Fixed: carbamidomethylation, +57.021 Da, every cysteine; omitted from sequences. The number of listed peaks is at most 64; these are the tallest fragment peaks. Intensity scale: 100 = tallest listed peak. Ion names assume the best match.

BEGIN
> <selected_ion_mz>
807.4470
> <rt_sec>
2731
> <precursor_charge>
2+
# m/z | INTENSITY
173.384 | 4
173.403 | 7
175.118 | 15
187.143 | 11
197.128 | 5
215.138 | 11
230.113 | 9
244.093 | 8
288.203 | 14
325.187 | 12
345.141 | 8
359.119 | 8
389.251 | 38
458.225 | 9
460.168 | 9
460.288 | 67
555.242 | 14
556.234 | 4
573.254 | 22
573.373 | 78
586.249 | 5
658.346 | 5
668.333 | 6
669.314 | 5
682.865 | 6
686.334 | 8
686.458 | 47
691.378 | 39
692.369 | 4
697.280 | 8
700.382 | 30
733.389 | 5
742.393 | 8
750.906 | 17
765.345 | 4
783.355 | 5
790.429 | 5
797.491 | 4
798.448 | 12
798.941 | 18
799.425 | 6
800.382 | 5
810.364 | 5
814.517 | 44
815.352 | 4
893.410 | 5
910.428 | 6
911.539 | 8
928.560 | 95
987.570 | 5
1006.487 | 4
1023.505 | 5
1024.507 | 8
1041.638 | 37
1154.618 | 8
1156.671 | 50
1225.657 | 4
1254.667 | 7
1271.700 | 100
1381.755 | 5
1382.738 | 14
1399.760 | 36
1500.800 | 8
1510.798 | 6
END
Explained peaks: 175.118 [y1], 288.203 [y2], 389.251 [y3], 460.288 [y4], 573.373 [y5], 686.458 [y6], 814.517 [y7], 928.560 [y8], 1041.638 [y9], 1156.671 [y10], 1271.700 [y11], 1399.760 [y12], 700.382 [y12^2+], 1500.800 [y13], 750.906 [y13^2+], 215.138 [b2], 458.225 [b4], 573.254 [b5], 686.334 [b6], 800.382 [b7], 1154.618 [b10], 1225.657 [b11], 797.491 [y7-NH3], 911.539 [y8-NH3], 1254.667 [y11-NH3], 1381.755 [y12-H2O], 1382.738 [y12-NH3], 691.378 [y12-H2O^2+], 742.393 [y13-NH3^2+], 197.128 [b2-H2O], 325.187 [b3-H2O], 555.242 [b5-H2O], 556.234 [b5-NH3], 668.333 [b6-H2O], 669.314 [b6-NH3], 783.355 [b7-NH3], 910.428 [b8-H2O], 1023.505 [b9-H2O], 1024.507 [b9-NH3], 187.143 [a2], 658.346 [a6], 798.448 [p-H2O^2+], 798.941 [p-NH3^2+], 230.113 [TQ internal], 244.093 [QD internal], 345.141 [TQD internal], 359.119 [QDD internal], 460.168 [TQDD internal]
Candidates, best first:
1) ITQDDLNQILATIR | 99%
PTMs: none; Formula: C69H120N20O24; Precursor error: +0.6 ppm; From protein: Cell wall synthesis protein Wag31 (FEAC_18950, A0A0D8FTG4); Location: 538-551; Organism: Ferrimicrobium acidiphilum; Precursor neutral mass: 1612.879 Da

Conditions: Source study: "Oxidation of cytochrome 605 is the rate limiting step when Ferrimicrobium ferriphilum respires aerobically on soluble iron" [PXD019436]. The biological source of the sample is Ferrimicrobium acidiphilum DSM 19497. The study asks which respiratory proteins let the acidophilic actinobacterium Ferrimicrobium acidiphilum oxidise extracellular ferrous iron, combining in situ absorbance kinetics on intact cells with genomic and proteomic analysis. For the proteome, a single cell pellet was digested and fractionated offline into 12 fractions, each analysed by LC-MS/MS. Recorded for this sample: run type: fraction series; strain: DSM 19497; material: cells; fraction: basic reverse phase fraction 02. The digestion used trypsin. Instrument: Orbitrap Fusion (fragmentation by HCD).